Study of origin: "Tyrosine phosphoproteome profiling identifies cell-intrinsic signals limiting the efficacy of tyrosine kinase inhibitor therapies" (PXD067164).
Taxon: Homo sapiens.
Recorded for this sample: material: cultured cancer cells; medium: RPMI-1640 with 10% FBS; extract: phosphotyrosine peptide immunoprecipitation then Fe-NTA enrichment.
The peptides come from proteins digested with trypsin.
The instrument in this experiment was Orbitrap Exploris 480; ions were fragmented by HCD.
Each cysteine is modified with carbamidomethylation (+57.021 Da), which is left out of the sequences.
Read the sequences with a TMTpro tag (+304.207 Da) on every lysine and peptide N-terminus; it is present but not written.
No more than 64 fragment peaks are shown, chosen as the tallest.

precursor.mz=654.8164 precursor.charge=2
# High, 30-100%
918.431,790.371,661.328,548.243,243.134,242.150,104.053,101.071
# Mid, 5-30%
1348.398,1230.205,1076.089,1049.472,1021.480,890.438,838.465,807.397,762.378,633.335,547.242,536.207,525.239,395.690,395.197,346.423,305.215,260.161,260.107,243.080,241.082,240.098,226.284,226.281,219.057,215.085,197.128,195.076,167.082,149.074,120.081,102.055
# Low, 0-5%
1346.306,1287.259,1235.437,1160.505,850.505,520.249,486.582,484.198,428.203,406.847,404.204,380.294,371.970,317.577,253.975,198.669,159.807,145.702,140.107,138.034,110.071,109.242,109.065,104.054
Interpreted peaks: y2 260.161 | b1 548.243 | b2 661.328 | b3 790.371 | b4 918.431 | b5 1049.472 | y2-H2O 242.150 | y2-NH3 243.134 | b6-NH3 1160.505 | a1 520.249 | a2 633.335 | a3 762.378 | a4 890.438 | a5 1021.480 | int. QM 260.107 | imm(Q) 101.071 | imm(E) 102.055 | imm(M) 104.053 | intact tag 305.215
Best candidate: Y(ph)LEQMQI [high]
Molecular formula: C49[13C]7H91N10[15N]2O19PS; Calculated monoisotopic mass: 1307.6157 Da; Observed mass: 1307.618 Da